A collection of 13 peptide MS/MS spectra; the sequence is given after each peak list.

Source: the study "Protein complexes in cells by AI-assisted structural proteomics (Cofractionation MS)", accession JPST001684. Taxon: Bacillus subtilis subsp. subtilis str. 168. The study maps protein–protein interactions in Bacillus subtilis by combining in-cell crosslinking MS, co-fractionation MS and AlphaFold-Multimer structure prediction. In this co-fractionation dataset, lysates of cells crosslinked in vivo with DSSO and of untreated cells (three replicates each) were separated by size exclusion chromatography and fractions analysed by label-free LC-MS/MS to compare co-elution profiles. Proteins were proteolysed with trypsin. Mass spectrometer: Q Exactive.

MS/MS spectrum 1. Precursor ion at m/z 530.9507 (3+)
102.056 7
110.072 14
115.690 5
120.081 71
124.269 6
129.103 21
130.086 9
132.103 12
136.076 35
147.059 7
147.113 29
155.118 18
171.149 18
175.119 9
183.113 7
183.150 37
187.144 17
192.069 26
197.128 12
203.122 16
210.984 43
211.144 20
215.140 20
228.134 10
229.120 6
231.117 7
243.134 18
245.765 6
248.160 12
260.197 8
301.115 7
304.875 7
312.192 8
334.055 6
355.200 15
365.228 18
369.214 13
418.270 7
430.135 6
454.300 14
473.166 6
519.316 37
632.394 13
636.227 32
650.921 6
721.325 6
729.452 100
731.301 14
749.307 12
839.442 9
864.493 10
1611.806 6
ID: YGDGGADLLPLTGLTK (very high, 99%)
Fragment assignments: 129.103 = y1-18, 130.086 = y1-17, 136.076 = imm Y, 147.113 = y1, 248.160 = y2, 301.115 = int DGGA, 312.192 = int PLT, 365.228 = y7^2, 369.214 = int PLTG, 418.270 = y4, 519.316 = y5, 632.394 = y6, 636.227 = b7, 729.452 = y7, 731.301 = b8-18, 749.307 = b8

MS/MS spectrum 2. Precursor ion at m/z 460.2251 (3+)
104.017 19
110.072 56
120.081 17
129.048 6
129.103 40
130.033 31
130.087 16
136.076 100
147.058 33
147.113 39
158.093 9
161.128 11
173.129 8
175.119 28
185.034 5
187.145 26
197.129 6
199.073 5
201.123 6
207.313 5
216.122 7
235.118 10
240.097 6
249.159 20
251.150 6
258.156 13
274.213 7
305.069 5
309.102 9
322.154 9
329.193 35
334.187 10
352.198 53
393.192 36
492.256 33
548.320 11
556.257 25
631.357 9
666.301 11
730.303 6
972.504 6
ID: TIHPVTC[+71.0371]YAM[+15.9949]R (high, 90%)
Fragment assignments: 110.072 = imm H, 136.076 = imm Y, 158.093 = y1-17, 173.129 = int VT-28, 175.119 = y1, 187.145 = a2, 197.129 = b2-18, 201.123 = int VT, 216.122 = b4-18^2, 235.118 = int HP, 251.150 = int IH, 258.156 = y2-64, 322.154 = y2, 329.193 = y3-64, 334.187 = b3-18, 352.198 = b3, 393.192 = y3, 492.256 = y4-64, 548.320 = b5, 556.257 = y4, 631.357 = b6-18, 666.301 = y5-64, 730.303 = y5

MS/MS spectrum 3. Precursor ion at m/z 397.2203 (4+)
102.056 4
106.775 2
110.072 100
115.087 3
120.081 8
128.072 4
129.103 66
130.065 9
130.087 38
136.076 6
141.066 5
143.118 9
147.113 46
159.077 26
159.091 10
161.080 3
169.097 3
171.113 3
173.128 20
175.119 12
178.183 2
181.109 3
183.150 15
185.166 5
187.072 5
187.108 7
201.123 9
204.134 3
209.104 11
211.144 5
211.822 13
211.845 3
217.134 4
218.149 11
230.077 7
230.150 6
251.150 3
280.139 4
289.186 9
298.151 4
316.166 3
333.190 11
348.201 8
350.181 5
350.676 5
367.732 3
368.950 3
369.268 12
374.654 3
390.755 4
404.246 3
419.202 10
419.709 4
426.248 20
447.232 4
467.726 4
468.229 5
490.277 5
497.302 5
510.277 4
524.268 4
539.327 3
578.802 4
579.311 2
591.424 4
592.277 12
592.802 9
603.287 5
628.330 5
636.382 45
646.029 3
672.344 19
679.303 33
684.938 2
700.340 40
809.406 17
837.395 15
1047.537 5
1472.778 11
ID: LPFRSPDHPLHAAK (very high, 99%)
Fragment assignments: 110.072 = imm H, 120.081 = imm F, 129.103 = y1-18, 130.087 = y1-17, 147.113 = y1, 183.150 = a2, 201.123 = y2-17, 211.144 = b2, 218.149 = y2, 280.139 = int HAA, 289.186 = y3, 348.201 = int HPL, 368.950 = y13^4, 426.248 = y4, 490.277 = int PLHAA, 524.268 = b9^2, 539.327 = y5, 636.382 = y6, 700.340 = int PFRSPD, 1047.537 = b9, 1472.778 = y13

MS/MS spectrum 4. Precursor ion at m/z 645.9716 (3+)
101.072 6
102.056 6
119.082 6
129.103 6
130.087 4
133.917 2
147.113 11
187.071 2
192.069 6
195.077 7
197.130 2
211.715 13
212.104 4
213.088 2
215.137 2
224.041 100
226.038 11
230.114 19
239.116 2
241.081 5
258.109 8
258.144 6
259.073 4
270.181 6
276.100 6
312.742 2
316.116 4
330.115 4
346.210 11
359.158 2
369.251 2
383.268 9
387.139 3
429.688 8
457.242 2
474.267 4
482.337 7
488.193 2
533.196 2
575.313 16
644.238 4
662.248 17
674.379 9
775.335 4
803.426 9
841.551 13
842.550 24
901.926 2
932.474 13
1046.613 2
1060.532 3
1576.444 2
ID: QM(+15.99)AGEEITQEEVTQAQK (very high, 99%)
Fragment assignments: 101.072 = a1, 102.056 = imm E, 129.103 = y1-18, 130.087 = y1-17, 147.113 = y1, 212.104 = b2-64, 258.109 = int AGE, 258.144 = y2-17, 259.073 = b2-17, 276.100 = b2, 316.116 = int GEE, 330.115 = b3-17, 346.210 = y3, 359.158 = int TQE, 387.139 = b4-17, 457.242 = y4-17, 474.267 = y4, 533.196 = b5, 575.313 = y5, 644.238 = b6-18, 662.248 = b6, 674.379 = y6, 775.335 = b7, 803.426 = y7, 932.474 = y8, 1060.532 = y9

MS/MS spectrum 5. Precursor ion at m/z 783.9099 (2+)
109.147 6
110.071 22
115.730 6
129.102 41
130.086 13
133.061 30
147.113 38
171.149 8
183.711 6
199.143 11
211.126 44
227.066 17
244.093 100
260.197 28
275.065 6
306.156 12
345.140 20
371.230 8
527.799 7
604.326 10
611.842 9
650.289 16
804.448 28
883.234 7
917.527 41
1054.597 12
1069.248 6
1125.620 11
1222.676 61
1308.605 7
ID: DQTPAHLSLSQELK (very high, 99%)
Fragment assignments: 110.071 = imm H, 129.102 = y1-18, 130.086 = y1-17, 147.113 = y1, 227.066 = b2-17, 244.093 = b2, 260.197 = y2, 306.156 = int PAH, 345.140 = b3, 371.230 = y3-18, 527.799 = y9^2, 604.326 = y5, 611.842 = y11^2, 650.289 = b6, 804.448 = y7, 917.527 = y8, 1054.597 = y9, 1125.620 = y10, 1222.676 = y11

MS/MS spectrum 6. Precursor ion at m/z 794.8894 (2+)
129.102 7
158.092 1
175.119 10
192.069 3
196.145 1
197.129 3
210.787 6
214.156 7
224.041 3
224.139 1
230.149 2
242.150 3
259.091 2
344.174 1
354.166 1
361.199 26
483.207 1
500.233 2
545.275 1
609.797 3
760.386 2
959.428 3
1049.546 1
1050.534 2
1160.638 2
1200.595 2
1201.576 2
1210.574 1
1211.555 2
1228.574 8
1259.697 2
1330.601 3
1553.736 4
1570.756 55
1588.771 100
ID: QIEEISERNEWR (very high, 99%)
Fragment assignments: 158.092 = y1-17, 175.119 = y1, 214.156 = a2, 224.139 = b2-18, 242.150 = b2, 344.174 = y2-17, 354.166 = b3-17, 361.199 = y2, 483.207 = b4-17, 500.233 = b4, 545.275 = y8^2, 609.797 = y9^2, 760.386 = y5, 959.428 = y7-17, 1210.574 = b10-18, 1211.555 = b10-17, 1228.574 = b10, 1330.601 = y10-17, 1588.771 = precursor

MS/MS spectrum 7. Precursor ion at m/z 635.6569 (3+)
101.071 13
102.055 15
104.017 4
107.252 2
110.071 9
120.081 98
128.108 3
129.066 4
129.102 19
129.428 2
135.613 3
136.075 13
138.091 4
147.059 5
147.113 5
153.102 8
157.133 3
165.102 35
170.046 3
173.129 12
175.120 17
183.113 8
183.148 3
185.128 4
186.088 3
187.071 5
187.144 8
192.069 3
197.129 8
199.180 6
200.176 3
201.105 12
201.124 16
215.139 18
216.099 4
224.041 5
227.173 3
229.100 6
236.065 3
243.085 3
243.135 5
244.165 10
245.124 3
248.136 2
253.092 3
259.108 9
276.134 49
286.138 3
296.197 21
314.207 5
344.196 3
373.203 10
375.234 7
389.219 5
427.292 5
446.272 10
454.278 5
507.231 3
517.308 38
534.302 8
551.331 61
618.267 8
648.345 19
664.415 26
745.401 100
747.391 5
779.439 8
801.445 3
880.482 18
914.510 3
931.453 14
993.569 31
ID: VTILC[+71.0371]TGSQGEPMAALSR (high, 90%)
Fragment assignments: 101.071 = imm Q, 102.055 = imm E, 173.129 = a2, 175.120 = y1, 183.113 = b2-18, 201.124 = b2, 245.124 = y2-17, 296.197 = b3-18, 314.207 = b3, 373.203 = y7^2, 375.234 = y3, 427.292 = b4, 446.272 = y4, 517.308 = y5, 648.345 = y6, 745.401 = y7, 931.453 = y9

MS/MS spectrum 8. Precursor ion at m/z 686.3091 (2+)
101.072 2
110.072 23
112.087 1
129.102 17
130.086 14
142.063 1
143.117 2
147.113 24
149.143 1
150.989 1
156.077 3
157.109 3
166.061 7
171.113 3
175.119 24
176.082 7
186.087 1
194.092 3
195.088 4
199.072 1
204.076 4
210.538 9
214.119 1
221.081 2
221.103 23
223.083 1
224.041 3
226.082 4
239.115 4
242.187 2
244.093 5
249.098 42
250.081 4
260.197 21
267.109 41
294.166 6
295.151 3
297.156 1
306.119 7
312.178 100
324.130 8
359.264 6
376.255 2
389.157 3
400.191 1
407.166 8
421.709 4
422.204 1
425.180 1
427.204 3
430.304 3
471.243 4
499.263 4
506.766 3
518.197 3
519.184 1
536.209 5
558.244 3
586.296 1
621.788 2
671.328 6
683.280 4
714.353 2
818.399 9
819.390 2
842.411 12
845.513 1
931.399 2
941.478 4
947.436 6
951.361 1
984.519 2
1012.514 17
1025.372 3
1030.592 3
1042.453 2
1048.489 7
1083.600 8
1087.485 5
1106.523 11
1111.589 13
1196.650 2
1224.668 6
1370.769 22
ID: EHGTEFLMDHR (very high, 99%)
Fragment assignments: 110.072 = imm H, 112.087 = imm R-17, 157.109 = y1-18, 175.119 = y1, 195.088 = int HG, 239.115 = a2, 249.098 = b2-18, 267.109 = b2, 294.166 = y2-18, 295.151 = y2-17, 306.119 = b3-18, 312.178 = y2, 324.130 = b3, 407.166 = b4-18, 425.180 = b4, 427.204 = y3, 536.209 = b5-18, 558.244 = y4, 621.788 = y10^2, 671.328 = y5, 683.280 = b6-18, 818.399 = y6, 947.436 = y7, 1048.489 = y8

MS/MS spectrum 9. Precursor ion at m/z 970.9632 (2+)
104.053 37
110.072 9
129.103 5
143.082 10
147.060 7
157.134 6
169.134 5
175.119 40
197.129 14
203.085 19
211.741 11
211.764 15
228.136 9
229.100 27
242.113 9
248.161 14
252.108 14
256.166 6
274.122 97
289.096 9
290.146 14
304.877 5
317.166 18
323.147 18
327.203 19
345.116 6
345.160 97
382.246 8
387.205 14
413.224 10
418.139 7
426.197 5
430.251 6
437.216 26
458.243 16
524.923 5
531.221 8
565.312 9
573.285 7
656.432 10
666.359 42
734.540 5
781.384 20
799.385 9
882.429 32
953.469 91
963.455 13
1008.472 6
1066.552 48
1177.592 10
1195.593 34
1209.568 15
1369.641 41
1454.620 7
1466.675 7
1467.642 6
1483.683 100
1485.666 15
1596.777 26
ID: AAMALNC[+71.0371]EIATDTKFDR (high, 90%)
Fragment assignments: 104.053 = imm M, 143.082 = b2, 175.119 = y1, 203.085 = int AM, 228.136 = int LN, 274.122 = b3, 289.096 = int NC[+71.0371], 290.146 = y2, 317.166 = a4, 345.160 = b4, 387.205 = int AMAL, 418.139 = int NC[+71.0371]E, 430.251 = a5, 437.216 = y3, 458.243 = b5, 531.221 = int LNC[+71.0371]E, 565.312 = y4, 666.359 = y5, 781.384 = y6, 882.429 = y7, 953.469 = y8, 1066.552 = y9, 1177.592 = y10-18, 1195.593 = y10, 1369.641 = y11, 1483.683 = y12, 1596.777 = y13

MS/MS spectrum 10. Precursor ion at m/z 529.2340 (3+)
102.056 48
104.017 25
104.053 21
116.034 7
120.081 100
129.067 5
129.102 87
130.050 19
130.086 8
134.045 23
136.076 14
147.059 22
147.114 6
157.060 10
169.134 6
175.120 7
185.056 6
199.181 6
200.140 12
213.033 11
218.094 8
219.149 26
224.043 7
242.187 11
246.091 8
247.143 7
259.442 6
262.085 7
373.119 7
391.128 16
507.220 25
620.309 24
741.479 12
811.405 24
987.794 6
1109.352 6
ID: C[+71.0371]SEFGEELIKNMD (high, 90%)
Fragment assignments: 102.056 = imm E, 104.053 = imm M, 116.034 = y1-18, 120.081 = imm F, 134.045 = y1, 147.059 = a1, 262.085 = b2, 373.119 = b3-18, 391.128 = b3, 507.220 = y4, 620.309 = y5

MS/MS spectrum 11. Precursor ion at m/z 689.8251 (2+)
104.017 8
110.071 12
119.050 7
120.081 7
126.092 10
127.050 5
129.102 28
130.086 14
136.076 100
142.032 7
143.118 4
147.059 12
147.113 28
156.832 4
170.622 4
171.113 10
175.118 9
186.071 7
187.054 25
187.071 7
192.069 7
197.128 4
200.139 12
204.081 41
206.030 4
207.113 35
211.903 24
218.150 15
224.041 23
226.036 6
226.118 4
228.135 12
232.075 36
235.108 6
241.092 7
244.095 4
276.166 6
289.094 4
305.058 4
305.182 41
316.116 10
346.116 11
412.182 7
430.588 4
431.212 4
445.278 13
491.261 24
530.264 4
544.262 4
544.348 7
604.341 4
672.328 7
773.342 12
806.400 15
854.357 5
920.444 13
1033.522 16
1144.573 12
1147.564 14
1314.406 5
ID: GC[+71.0371]NLNDSLWSAK (high, 90%)
Fragment assignments: 129.102 = y1-18, 130.086 = y1-17, 147.113 = y1, 200.139 = y2-18, 204.081 = a2, 218.150 = y2, 232.075 = b2, 305.182 = y3, 346.116 = b3, 491.261 = y4, 604.341 = y5, 806.400 = y7, 920.444 = y8, 1033.522 = y9, 1147.564 = y10

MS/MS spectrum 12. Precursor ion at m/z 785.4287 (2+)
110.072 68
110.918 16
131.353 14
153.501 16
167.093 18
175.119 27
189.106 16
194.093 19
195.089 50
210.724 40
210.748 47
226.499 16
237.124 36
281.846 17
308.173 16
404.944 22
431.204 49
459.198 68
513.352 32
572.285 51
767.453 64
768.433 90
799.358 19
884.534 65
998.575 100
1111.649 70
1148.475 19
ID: TYGHLNASVNPLRK (high, 90%)
Fragment assignments: 110.072 = imm H, 167.093 = int GH-28, 195.089 = int GH, 237.124 = a2, 308.173 = int GHL, 431.204 = a4, 459.198 = b4, 513.352 = y4, 572.285 = b5, 884.534 = y8, 998.575 = y9, 1111.649 = y10

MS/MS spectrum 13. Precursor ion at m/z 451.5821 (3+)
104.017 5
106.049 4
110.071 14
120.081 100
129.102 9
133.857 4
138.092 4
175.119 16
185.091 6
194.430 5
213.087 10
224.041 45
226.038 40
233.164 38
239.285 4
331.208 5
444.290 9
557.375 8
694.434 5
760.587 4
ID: FIDPDAHLLGVR (high, 90%)
Fragment assignments: 110.071 = imm H, 120.081 = imm F, 175.119 = y1, 185.091 = int DP-28, 213.087 = int DP, 233.164 = a2, 331.208 = y3, 444.290 = y4, 557.375 = y5, 694.434 = y6